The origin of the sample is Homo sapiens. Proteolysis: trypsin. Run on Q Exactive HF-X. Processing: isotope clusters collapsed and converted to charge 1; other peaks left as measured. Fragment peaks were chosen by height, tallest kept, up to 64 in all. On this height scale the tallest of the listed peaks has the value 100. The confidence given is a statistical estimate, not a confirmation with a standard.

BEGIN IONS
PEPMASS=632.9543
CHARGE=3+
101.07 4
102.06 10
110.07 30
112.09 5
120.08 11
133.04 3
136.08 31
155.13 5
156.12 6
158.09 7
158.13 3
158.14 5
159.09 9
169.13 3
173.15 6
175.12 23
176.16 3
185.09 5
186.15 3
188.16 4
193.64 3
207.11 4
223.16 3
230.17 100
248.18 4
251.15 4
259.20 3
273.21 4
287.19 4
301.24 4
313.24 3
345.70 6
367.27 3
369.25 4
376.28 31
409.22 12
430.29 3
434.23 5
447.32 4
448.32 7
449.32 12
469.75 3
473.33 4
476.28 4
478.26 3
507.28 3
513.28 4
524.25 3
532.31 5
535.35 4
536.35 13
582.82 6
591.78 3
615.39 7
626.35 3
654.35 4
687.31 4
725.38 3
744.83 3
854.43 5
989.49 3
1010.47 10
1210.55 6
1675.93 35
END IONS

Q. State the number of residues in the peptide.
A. 12 amino acid residues.

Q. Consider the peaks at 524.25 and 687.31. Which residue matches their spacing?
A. Difference 163.06, in line with tyrosine (Y) (residue mass 163.06).

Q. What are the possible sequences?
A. (tmt)-RYWC(cam)DAEYDAYR (confidence 0.99)

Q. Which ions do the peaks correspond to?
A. immonium E (102.06) | immonium R-NH3 (112.09) | immonium C(cam) (133.04) | immonium Y (136.08) | y1-NH3+ (158.09) | immonium W (159.09) | y1+ (175.12) | b1++ (193.64) | tag ion (230.17) | y3+ (409.22) | y4+ (524.25) | b2-NH3+ (532.31) | y5+ (687.31) | b9++ (744.83) | b5+ (1010.47) | b7+ (1210.55)

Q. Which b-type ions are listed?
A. b1, b5, b7 and b9.

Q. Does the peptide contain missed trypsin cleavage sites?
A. 1: after R1.

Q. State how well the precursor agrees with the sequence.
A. Expected m/z 632.9561; deviation -2.8 ppm.